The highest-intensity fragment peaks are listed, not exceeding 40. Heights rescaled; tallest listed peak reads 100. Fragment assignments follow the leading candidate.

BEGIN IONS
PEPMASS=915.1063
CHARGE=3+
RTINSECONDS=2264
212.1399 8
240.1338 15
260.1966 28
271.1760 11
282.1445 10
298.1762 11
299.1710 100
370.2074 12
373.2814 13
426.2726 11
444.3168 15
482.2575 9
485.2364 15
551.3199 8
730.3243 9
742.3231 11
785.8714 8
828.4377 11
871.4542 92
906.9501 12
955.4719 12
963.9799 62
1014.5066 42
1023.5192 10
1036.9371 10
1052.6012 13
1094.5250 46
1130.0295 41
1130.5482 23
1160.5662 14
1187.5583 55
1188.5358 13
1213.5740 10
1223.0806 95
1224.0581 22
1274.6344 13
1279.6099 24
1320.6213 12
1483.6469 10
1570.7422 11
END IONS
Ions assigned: 299.1710 (b3), 1223.0806 (y22^2), 963.9799 (y17^2), 1187.5583 (y21^2), 1094.5250 (y19^2), 1014.5066 (y18^2), 1130.0295 (y20^2), 260.1966 (y2), 1279.6099 (y23^2), 485.2364 (b5), 444.3168 (y4), 1160.5662 (y10-NH3), 1274.6344 (y11), 373.2814 (y3), 906.9501 (y16-NH3^2), 370.2074 (b4), 955.4719 (y17-NH3^2), 271.1760 (a3), 828.4377 (y14^2), 282.1445 (b3-NH3)
Suggested sequence: NAIADAC(+57.02)TPSSPRQPSQEEMEALLK
Confidence: confident
Modified residues: carbamidomethylation on C7 | Share of listed intensity explained: 67% | Backbone bonds with an ion: 12 of 24 | Protein match: Alcohol dehydrogenase, iron-dependent (HMP0721_2053, E6MJ68) | Residues: 379-403 | Measured neutral mass: 2742.297 Da | Stretches of unproven order: N1-A2, P9-S11, P12-Q14, P15-E21, L24-K25

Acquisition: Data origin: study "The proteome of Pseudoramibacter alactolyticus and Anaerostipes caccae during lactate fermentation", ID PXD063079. Species listed for the study: Anaerostipes caccae and Pseudoramibacter alactolyticus. Sample details: material: cells; time: mid-exponential phase. enzyme=trypsin. Spectra were recorded on Q Exactive using HCD fragmentation.